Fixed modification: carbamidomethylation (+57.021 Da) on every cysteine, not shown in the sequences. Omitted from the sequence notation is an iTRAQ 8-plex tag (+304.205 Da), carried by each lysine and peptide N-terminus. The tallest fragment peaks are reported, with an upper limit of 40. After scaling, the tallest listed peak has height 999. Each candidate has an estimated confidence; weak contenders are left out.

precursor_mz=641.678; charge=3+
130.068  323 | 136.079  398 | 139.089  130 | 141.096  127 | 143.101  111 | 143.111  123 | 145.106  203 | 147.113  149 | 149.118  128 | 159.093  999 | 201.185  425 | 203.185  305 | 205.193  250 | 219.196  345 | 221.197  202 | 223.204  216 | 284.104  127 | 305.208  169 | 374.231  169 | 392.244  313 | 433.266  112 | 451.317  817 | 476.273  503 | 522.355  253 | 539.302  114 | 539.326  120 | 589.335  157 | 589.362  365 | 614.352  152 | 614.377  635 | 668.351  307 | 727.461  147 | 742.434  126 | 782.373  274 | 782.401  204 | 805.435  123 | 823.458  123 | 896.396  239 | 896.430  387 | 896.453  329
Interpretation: SFENNWNIYK (99%)
PTMs: only the fixed ones; Elemental formula: C75[13C]14H131N21[15N]2O24; Theoretical neutral mass: 1922.0148 Da; Matched intensity: 38%; Bonds covered: 8 of 9; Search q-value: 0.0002; Source protein: ATP-dependent 6-phosphofructokinase (PFKL, A0ABI7XWV2); Protein positions: 377-386; Organism: Felis catus
Peak identities:
ion	m/z
imm(W)	159.093
intact tag	305.208
b1	392.244
y1	451.317
b2	539.302
y2	614.377
b3	668.351
y3	727.461
b4	782.401
b5	896.430

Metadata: Sample origin: Felis catus. Experimental condition: time: 7 days post-infection. The enzyme used for digestion was trypsin. Run on TripleTOF 5600.